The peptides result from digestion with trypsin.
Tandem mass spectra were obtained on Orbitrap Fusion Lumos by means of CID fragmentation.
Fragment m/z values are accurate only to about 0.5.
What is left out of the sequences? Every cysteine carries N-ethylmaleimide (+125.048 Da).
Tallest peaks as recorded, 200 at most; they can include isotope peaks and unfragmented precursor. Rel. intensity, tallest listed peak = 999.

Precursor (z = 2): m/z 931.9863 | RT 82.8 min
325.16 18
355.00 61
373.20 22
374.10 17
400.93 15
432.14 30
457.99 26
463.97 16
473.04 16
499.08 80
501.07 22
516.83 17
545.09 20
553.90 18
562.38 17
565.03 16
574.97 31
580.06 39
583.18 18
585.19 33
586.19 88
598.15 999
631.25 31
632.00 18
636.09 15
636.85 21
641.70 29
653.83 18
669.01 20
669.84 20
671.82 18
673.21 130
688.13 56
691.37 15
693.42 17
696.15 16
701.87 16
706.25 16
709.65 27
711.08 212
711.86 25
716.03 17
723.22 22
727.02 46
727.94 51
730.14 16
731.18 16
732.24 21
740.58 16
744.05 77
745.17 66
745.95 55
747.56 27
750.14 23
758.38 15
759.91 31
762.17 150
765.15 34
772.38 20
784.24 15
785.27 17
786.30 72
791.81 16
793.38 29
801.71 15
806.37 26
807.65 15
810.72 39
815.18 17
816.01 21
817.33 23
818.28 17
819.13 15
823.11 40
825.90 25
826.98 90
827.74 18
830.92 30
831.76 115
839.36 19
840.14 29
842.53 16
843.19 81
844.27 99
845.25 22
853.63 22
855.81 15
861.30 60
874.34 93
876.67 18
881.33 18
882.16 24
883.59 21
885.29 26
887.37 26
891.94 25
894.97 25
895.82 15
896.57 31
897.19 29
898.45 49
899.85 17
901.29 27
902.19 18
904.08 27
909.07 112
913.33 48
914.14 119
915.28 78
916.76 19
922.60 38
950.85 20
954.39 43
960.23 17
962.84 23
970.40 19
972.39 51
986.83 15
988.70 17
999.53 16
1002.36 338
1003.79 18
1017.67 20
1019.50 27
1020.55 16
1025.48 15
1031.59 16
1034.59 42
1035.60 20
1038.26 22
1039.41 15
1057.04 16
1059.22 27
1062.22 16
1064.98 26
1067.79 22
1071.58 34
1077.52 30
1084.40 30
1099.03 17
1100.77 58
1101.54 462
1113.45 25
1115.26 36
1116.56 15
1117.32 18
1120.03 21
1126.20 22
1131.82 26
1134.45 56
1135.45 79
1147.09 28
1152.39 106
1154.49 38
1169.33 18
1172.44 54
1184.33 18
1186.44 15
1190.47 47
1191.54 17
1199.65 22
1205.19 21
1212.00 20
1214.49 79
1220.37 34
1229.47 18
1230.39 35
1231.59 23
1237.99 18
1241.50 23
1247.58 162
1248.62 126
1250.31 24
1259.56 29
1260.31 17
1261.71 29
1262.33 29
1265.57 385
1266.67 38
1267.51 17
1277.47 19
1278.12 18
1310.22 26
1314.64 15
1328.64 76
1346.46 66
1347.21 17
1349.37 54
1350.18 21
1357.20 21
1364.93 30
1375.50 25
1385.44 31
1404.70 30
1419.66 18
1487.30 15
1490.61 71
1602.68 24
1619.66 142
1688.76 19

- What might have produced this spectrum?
  SIYNGNIVAGYIPGAEPK, probability 99%

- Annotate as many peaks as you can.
  355.00  y3-H2O
373.20  y3
501.07  y5
598.15  y6
711.08  y7
762.17  b7
831.76  y16^2
843.19  b8-H2O
844.27  b8-NH3
845.25  b8-NH3 iso1
861.30  b8
874.34  y8
913.33  y9-H2O
972.39  b10-NH3
1002.36  y10
1084.40  y11-NH3
1101.54  y11
1134.45  b11-H2O
1135.45  b11-NH3
1152.39  b11
1214.49  y12
1247.58  b12-H2O
1248.62  b12-H2O iso1
1265.57  b12
1266.67  b12 iso1
1328.64  y13
1490.61  b15
1602.68  b16-NH3
1619.66  b16

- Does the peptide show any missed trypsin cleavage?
  Count: 0.

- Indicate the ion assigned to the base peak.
  Ion y6 is the peak at m/z 598.15: the last 6 residues (PGAEPK), charge 1+.

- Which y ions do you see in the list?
  y3, y5, y6, y7, y8, y10, y11, y12, y13 and y16.

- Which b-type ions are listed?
  b7, b8, b11, b12, b15 and b16.